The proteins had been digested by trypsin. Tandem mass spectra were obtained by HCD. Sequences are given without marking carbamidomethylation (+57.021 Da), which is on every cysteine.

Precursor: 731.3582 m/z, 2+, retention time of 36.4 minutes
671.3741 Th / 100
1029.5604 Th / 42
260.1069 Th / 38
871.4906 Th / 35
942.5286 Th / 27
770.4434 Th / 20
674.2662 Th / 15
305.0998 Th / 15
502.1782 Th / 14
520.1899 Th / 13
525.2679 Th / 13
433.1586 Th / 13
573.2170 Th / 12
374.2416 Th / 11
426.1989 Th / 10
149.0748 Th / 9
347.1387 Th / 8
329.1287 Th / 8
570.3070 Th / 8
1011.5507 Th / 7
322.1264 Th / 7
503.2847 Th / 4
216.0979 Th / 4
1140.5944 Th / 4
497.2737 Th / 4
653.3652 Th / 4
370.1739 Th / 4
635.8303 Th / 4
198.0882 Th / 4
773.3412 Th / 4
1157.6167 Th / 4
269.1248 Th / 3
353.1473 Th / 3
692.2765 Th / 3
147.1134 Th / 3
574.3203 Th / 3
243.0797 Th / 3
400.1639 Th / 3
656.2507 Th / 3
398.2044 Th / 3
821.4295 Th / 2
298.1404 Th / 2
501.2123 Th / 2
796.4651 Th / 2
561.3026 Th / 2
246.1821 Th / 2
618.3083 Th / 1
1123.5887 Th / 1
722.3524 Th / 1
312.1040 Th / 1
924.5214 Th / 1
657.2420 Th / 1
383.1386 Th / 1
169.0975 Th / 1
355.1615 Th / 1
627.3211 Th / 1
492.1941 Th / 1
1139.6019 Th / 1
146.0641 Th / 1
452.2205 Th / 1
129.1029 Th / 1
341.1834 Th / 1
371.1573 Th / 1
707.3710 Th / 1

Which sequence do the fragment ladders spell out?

Precursor neutral mass is 1460.702 Da (m/z 731.3582, charge state 2+).

y ions, from the C-terminus, starting at water plus a proton (19.018):
y1 147.1134: +128.0956 = K
y2 246.1821: +99.0687 = V
y 374.2416: +128.0595 = a gap that may be Q, or A + G (this step gives no order)
y 503.2847: +129.0431 = E
y 574.3203: +71.0356 = A
y 671.3741: +97.0538 = P
y 770.4434: +99.0693 = V
y 871.4906: +101.0472 = T
y 942.5286: +71.0380 = A
y 1029.5604: +87.0318 = S
y 1157.6167: +128.0563 = Q
What is left from the last y ion to MH+: 304.09 = unidentified residues

Reading the b ions from the N-terminus, with a proton (1.007) as the start:
b 305.0998: +304.0925 = unidentified residues
b 433.1586: +128.0588 = Q
b 520.1899: +87.0313 = S
b 692.2765: +172.0866 = a gap that may be A + T (this step gives no order)

Combined: <304.0925>QSATVPAE<128.0595>VK. These steps give only the mass of each gap.

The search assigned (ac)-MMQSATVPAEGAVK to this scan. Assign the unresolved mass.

304.0925: (ac)-MM, 304.092 by calculation
128.0595: GA, 128.059 by calculation
Whole peptide: calculated 1460.700 Da, measured 1460.702.

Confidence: 99%
Labelled peaks: 129.1029 [y1-H2O], 146.0641 [a1], 147.1134 [y1], 169.0975 [int PA], 198.0882 [int QS-H2O], 216.0979 [int QS], 246.1821 [y2], 260.1069 [int MQ], 298.1404 [int PAE], 305.0998 [b2], 329.1287 [int MQS-H2O], 347.1387 [int MQS], 355.1615 [int PAEG], 374.2416 [y4], 426.1989 [int PAEGA], 433.1586 [b3], 492.1941 [a4], 502.1782 [b4-H2O], 503.2847 [y5], 520.1899 [b4], 525.2679 [int PAEGAV], 570.3070 [y12-H2O++], 573.2170 [b5-H2O], 574.3203 [y6], 635.8303 [y13-H2O++], 653.3652 [y7-H2O], 671.3741 [y7], 674.2662 [b6-H2O], 692.2765 [b6], 722.3524 [p-H2O++], 770.4434 [y8], 773.3412 [b7-H2O], 871.4906 [y9], 924.5214 [y10-H2O], 942.5286 [y10], 1011.5507 [y11-H2O], 1029.5604 [y11], 1139.6019 [y12-H2O], 1140.5944 [y12-NH3], 1157.6167 [y12]